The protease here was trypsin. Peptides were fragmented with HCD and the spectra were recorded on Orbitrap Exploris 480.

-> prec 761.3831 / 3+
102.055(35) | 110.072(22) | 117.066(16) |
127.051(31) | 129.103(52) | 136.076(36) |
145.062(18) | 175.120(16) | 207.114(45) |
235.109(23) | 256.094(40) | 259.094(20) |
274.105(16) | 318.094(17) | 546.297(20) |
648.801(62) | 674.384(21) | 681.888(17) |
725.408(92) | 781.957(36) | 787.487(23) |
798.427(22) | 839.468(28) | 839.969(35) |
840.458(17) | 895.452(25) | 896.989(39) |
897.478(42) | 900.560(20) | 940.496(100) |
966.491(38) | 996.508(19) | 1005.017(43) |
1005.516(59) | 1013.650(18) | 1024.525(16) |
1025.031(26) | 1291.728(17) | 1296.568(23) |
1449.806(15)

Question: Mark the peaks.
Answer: [(102.06, "E immonium"), (117.07, "a2"), (127.05, "b2-H2O"), (136.08, "Y immonium"), (145.06, "b2"), (175.12, "y1"), (207.11, "internal AY-CO"), (235.11, "internal AY"), (256.09, "b3-H2O"), (259.09, "internal EE"), (274.11, "b3"), (318.09, "internal SDD"), (546.30, "y4"), (674.38, "y5"), (681.89, "y11²⁺"), (725.41, "y12²⁺"), (781.96, "y13²⁺"), (787.49, "y6"), (839.47, "y14²⁺"), (839.97, "y14²⁺ iso1"), (896.99, "y15²⁺"), (900.56, "y7"), (940.50, "y16²⁺"), (996.51, "y17-NH3²⁺"), (1005.02, "y17²⁺"), (1005.52, "y17²⁺ iso1"), (1013.65, "y8"), (1291.73, "y10"), (1449.81, "y12")]

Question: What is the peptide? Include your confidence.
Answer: GSEESDDISAYDLILKNKER, 99%

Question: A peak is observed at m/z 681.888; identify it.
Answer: The peak at m/z 681.888 belongs to y11²⁺, i.e. the last 11 residues (AYDLILKNKER), charge 2+.

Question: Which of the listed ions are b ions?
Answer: b2 and b3.